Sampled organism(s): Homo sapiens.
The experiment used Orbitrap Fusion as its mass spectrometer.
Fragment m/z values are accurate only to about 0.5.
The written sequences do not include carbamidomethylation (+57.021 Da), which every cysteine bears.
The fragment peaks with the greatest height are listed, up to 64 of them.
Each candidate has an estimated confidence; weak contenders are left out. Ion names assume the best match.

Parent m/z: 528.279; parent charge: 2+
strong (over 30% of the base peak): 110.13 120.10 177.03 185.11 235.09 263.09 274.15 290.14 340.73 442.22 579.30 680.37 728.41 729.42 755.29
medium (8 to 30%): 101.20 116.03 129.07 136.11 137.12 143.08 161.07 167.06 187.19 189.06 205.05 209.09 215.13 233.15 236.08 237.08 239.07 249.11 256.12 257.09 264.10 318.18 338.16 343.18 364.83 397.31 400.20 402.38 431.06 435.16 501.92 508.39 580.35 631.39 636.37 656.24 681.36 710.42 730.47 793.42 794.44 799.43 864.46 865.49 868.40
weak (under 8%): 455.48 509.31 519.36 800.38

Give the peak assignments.
235.09 a2, 680.37 y6, 110.13 imm(H), 120.10 imm(F), 579.30 y5, 290.14 y5^2, 263.09 b2, 442.22 y4, 340.73 y6^2, 185.11 y1, 793.42 y7, 343.18 y3, 681.36 y6 M+1, 256.12 y2, 794.44 y7 M+1, 580.35 y5 M+1, 239.07 y2-NH3, 397.31 y7^2, 167.06 y1-H2O, 800.38 b7, 519.36 p-H2O^2

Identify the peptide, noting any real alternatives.
DFLTHVSAR(+10)
Conf.: very strong, 99%

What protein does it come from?
Phosphoribosylformylglycinamidine synthase (PFAS, O15067), residues 573 to 581.

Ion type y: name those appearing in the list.
y1, y2, y3, y4, y5, y6 and y7.

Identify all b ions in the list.
b2 and b7.